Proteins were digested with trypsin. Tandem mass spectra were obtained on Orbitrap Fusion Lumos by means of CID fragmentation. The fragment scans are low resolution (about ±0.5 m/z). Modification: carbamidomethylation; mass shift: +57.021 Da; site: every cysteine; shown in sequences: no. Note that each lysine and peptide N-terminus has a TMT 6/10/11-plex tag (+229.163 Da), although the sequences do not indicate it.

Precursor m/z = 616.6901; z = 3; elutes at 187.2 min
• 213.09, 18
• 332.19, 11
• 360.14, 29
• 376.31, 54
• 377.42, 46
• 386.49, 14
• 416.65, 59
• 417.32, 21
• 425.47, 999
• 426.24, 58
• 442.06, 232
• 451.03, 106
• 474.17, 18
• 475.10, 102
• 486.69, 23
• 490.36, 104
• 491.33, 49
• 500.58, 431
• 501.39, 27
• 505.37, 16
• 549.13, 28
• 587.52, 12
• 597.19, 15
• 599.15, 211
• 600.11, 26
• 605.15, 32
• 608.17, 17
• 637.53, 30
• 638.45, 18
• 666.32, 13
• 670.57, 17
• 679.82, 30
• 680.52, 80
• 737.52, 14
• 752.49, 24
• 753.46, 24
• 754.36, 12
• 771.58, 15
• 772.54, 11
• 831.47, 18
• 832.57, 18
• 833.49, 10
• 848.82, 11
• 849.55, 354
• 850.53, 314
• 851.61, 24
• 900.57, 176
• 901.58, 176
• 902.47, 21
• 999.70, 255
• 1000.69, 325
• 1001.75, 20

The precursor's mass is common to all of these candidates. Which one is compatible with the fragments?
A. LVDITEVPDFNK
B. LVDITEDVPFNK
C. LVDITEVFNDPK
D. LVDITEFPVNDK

Answer: A
For the b and y ions, the match counts are 13 for A, 11 for B, 10 for C and 9 for D.

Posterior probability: 99%
Explained peaks:
376.31: y1
425.47: y5 2+
442.06: b6-H2O 2+
451.03: b6 2+
475.10: y6 2+
490.36: y2
500.58: b7 2+
549.13: b8 2+
679.82: b10 2+
752.49: y4
849.55: y5
900.57: b6
999.70: b7